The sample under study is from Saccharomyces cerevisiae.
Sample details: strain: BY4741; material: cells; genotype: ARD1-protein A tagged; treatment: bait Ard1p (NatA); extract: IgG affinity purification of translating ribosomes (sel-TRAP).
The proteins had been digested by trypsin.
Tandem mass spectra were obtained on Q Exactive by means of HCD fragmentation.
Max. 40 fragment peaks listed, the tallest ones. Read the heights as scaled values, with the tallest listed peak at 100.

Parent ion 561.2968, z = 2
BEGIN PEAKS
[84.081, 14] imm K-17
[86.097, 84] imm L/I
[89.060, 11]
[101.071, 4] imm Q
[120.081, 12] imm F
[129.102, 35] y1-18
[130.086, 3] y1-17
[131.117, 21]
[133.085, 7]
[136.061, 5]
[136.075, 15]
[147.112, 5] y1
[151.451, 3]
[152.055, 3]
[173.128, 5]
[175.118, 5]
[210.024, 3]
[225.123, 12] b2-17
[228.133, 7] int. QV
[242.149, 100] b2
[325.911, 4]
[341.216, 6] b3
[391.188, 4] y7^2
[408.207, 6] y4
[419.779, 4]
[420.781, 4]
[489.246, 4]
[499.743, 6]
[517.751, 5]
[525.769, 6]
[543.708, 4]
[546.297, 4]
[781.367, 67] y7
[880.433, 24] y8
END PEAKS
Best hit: LQVPFESSSK [fairly high]
PTMs: none
Elemental formula: C50H80N12O17
Explained intensity: 76%
Bonds covered: 4 of 9
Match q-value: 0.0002
Source protein: Trafficking protein particle complex II-specific subunit 130 (TRS130, Q03660)
Residues: 249-258
Organism: Saccharomyces cerevisiae
Order taken from the database: L1-Q2, P4-E6